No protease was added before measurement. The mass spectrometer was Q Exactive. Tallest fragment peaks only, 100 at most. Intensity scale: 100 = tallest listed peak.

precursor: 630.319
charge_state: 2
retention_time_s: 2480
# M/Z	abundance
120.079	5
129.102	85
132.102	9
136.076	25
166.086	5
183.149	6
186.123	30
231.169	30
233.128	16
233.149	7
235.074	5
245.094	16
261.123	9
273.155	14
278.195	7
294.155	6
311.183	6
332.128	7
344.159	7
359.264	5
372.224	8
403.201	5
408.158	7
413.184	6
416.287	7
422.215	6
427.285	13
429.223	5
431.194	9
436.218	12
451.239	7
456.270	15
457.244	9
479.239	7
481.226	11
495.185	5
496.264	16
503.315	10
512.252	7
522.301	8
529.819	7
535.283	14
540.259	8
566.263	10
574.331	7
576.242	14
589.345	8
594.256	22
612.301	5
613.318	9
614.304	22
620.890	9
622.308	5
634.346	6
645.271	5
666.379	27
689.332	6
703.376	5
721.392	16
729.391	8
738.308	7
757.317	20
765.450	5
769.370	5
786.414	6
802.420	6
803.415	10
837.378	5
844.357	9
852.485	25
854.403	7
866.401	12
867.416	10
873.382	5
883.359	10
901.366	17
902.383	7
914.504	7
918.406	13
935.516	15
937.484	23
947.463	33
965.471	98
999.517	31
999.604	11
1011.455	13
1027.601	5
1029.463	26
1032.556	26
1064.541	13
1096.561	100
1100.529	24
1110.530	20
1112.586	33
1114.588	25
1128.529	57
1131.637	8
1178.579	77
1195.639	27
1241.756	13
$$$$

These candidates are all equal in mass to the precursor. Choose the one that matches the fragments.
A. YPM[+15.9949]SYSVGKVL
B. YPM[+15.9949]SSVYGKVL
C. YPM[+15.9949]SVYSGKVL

Choice C, YPM[+15.9949]SVYSGKVL. Tally of matched b and y ions: 15 for A, 15 for B and 19 for C.

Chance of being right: 0.99
What each peak is: 1096.561 y10; 965.471 b9-CH4SO; 1128.529 b10; 999.517 y9; 231.169 y2; 666.379 y6; 1029.463 b9; 852.485 y8; 136.076 Y immonium; 594.256 b5; 757.317 b6; 1110.530 b10-H2O; 901.366 b8; 233.128 a2; 935.516 y9-CH4SO; 273.155 internal SGK; 576.242 b5-H2O; 1064.541 b10-CH4SO; 1011.455 b9-H2O; 436.218 internal YSGK; 566.263 a5; 883.359 b8-H2O; 503.315 y5; 261.123 b2; 844.357 b7; 431.194 b4-CH4SO; 132.102 y1; 372.224 internal SGKV; 408.158 b3; 344.159 b3-CH4SO; 332.128 internal PM[+15.9949]S; 416.287 y4; 873.382 a8; 495.185 b4; 765.450 y7; 837.378 b8-CH4SO; 359.264 y3